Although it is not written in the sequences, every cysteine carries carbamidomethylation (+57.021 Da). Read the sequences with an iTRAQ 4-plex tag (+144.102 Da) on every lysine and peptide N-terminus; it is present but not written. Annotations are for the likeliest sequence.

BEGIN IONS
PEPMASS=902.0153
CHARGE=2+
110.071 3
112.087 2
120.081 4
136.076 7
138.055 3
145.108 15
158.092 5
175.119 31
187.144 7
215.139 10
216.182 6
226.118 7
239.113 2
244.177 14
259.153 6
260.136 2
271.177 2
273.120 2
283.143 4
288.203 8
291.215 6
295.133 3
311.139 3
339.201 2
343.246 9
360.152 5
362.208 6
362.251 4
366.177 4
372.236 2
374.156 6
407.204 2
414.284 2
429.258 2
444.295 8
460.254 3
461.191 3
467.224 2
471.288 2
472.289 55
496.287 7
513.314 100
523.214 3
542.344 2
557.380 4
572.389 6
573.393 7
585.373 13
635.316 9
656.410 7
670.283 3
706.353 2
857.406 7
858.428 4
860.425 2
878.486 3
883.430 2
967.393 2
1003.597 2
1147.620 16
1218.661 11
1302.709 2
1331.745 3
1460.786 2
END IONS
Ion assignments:
175.12,y1 +R
288.20,y2 +L
513.31,y4 +PQ
878.49,y7 +HLD
1147.62,y10 +PAT
1218.66,y11 +A
1331.75,y12 +I
1460.79,y13 +E
244.18,b1 +V
343.25,b2 +V
472.29,b3 +E
585.37,b4 +I
656.41,b5 +A
158.09,y1-NH3
271.18,y2-NH3
496.29,y4-NH3
216.18,a1
444.30,a3
557.38,a4
226.12,internal-PQ
239.11,internal-TH
339.20,internal-PQL
366.18,internal-HLD
407.20,internal-PATH
467.22,internal-THLD
635.32,internal-PATHLD
110.07,Imm-H
112.09,Imm-R-NH3
145.11,tag ion
Call: VVEIAPATHLDPQLR (prob. 99%)
Formula: C78[13C]3H135N22[15N]O23
Intensity explained: 72%

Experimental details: The origin of the sample is Mus musculus. Sample conditions: material: sperm; itraq mix: Cmtm4 knockout and wild type. Protein digestion was performed with trypsin. Instrument | Q Exactive.